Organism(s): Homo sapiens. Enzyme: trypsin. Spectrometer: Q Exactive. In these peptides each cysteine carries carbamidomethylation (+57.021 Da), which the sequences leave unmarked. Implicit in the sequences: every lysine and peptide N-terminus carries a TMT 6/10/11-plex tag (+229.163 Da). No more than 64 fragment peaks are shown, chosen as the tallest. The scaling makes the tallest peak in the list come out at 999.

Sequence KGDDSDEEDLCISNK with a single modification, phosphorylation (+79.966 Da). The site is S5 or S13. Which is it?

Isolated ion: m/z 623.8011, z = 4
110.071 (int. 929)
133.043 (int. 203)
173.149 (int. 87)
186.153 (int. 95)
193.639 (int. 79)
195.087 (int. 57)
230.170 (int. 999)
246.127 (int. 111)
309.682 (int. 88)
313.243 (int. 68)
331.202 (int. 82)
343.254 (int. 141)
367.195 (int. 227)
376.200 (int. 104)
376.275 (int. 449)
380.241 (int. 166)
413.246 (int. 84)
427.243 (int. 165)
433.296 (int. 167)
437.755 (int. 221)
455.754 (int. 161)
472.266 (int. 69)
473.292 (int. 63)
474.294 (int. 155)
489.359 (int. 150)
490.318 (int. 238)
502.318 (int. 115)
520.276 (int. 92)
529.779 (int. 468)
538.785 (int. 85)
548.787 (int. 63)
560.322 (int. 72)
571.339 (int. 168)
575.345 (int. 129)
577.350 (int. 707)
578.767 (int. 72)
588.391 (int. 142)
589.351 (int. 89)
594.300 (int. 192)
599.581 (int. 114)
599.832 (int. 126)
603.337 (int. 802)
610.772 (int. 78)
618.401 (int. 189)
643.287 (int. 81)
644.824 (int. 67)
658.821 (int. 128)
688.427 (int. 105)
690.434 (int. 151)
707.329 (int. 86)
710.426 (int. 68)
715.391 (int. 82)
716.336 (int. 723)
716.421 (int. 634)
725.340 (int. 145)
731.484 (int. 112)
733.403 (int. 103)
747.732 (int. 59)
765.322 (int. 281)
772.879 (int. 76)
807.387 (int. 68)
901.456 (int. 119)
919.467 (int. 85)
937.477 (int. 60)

y3 at 577.350, y4 at 690.434 and b9^2+ at 765.322: consistent with S5, not with S13. The site is S5, and the peptide is written KGDDS[+79.9663]DEEDLCISNK.

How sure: firm, 99%
Peak labels: 133.043 (immonium C(cam)) | 230.170 (intact tag) | 376.275 (y1) | 380.241 (b3^2+) | 437.755 (b4^2+) | 472.266 (b5-H3PO4^2+) | 473.292 (y2-NH3) | 490.318 (y2) | 529.779 (b6-H3PO4^2+) | 560.322 (y3-NH3) | 577.350 (y3) | 578.767 (b6^2+) | 594.300 (b7-H3PO4^2+) | 643.287 (b7^2+) | 658.821 (b8-H3PO4^2+) | 690.434 (y4) | 716.336 (b9-H3PO4^2+) | 731.484 (a3) | 765.322 (b9^2+) | 772.879 (b10-H3PO4^2+)